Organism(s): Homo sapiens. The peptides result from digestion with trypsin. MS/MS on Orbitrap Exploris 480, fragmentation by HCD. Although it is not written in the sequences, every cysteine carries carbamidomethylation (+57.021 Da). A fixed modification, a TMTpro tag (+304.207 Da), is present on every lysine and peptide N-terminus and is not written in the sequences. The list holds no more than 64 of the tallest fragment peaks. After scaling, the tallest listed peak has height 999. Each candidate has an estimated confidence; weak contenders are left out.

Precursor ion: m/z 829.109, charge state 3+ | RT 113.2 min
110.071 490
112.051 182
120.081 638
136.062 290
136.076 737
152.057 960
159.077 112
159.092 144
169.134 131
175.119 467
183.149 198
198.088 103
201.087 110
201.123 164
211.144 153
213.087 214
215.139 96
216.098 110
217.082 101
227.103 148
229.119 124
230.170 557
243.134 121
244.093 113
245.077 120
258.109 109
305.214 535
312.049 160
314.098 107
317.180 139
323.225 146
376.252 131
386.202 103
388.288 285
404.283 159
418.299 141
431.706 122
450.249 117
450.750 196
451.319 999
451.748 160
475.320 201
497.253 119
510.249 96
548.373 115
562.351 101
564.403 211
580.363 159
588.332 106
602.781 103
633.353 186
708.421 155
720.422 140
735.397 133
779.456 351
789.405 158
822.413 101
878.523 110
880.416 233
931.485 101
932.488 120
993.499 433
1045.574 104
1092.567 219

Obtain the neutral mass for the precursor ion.
(m/z − 1.00728) × 3 = 2484.305 Da.

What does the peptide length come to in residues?
A total of 17 residues.

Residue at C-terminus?
Residue: lysine (K).

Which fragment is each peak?
y1 +K (451.32) | y2 +E (580.36) | y3 +Q (708.42) | y4 +A (779.46) | y5 +V (878.52) | b3 +QEA (633.35) | b5 +SC (880.42) | b6 +L (993.50) | b7 +V (1092.57) | y2-H2O (562.35) | tag ion (305.21)

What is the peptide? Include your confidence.
QEASCLVDDTLAVAQEK
Confidence: 99%
Lower-ranked matches: none found

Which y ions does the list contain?
y1, y2, y3, y4 and y5.

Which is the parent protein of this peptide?
BTB/POZ domain-containing protein KCTD20 (KCTD20, Q7Z5Y7), residues 15 to 31.

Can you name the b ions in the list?
b3, b5, b6 and b7.